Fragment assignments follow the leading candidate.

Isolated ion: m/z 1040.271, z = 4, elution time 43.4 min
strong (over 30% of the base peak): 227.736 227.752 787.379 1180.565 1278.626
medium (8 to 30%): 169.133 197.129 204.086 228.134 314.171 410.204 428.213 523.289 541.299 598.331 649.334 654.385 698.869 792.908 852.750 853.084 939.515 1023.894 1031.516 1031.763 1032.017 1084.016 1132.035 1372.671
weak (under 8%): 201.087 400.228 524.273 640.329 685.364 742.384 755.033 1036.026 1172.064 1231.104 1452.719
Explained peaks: 400.228 is y3, 598.331 is y5, 685.364 is y6, 1452.719 is y13, 1132.035 is y20 2+, 755.033 is y20 3+, 1180.565 is y21 2+, 787.379 is y21 3+, 1278.626 is y23 2+, 852.750 is y23 3+, 1372.671 is y25 2+, 201.087 is b2, 314.171 is b3, 428.213 is b4, 541.299 is b5, 654.385 is b6, 939.515 is b9, 1172.064 is y21-NH3 2+, 410.204 is b4-H2O, 523.289 is b5-H2O, 524.273 is b5-NH3, 1036.026 is p-NH3 4+, 169.133 is PV-CO internal, 197.129 is PV internal, 228.134 is LN internal, 853.084 is y23 3+ iso1
Candidate sequences:
  EALNIIGDISTSTVSTPVPPPVDDTWLQNTSSHSPTPQR 0.90
Modified residues: none | Molecular formula: C180H285N49O64 | Theoretical neutral mass: 4157.0553 Da | Matched intensity: 62% | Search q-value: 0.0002 | Observed mass: 4157.055 Da

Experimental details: The enzyme used for digestion was trypsin. Fragmentation | HCD.